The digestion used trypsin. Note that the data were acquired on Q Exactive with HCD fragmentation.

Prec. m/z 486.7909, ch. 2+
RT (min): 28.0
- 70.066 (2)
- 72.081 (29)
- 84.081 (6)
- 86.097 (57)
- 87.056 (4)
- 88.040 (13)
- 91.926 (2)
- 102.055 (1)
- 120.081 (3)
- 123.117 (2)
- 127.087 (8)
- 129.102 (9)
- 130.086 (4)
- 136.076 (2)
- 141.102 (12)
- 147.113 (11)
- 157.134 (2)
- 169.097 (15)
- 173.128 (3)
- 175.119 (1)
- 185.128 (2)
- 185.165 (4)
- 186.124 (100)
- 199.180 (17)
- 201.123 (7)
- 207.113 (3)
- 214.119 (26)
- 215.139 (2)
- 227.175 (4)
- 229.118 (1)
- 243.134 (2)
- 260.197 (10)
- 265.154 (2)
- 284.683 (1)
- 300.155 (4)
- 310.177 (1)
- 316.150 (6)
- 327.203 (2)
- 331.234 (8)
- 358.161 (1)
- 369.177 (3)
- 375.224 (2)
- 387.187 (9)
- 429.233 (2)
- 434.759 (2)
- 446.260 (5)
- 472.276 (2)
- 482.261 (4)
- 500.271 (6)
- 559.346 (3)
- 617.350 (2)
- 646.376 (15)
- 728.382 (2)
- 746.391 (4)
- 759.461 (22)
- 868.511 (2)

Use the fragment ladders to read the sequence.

From precursor m/z 486.7909 and charge 2+, the neutral mass comes to 971.567 Da.

Reading from the C-terminal end, the y series starts at water plus a proton (19.018):
y1 147.113: +128.095 = K
y2 260.197: +113.084 = L/I
y3 331.234: +71.037 = A
y4 446.260: +115.026 = D
y5 559.346: +113.086 = L/I
y6 646.376: +87.030 = S
y7 759.461: +113.085 = L/I
From the final y ion to the full peptide (MH+): 213.11 = a gap, perhaps G + R, or N + V

The b-ion series, read from the N-terminus, with a start of 1.007 (one proton):
b2 214.119: +213.112 = a gap, perhaps G + R, or N + V
b3 327.203: +113.084 = L/I

The steps fix <gap 213.112>LSLDALK, where a mass stands for residues that they leave open. L stands for leucine or isoleucine, which have the same mass.

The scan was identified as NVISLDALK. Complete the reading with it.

NV accounts for the 213.112 gap (calc. 213.111).
Whole peptide: calculated 971.565 Da, measured 971.567.

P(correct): 99%
Annotation: 186.124 = a2, 86.097 = imm L/I, 72.081 = imm V, 214.119 = b2, 759.461 = y7, 646.376 = y6, 88.040 = imm D, 147.113 = y1, 260.197 = y2, 387.187 = int. SLDA, 129.102 = y1-H2O, 331.234 = y3, 201.123 = int. IS, 316.150 = int. SLD, 84.081 = imm K-NH3, 446.260 = y4, 130.086 = y1-NH3, 87.056 = a1, 300.155 = int. LDA, 173.128 = int. IS-CO, 559.346 = y5, 429.233 = y4-NH3, 327.203 = b3, 185.128 = int. AL, 157.134 = int. AL-CO, 229.118 = int. LD, 310.177 = b3-NH3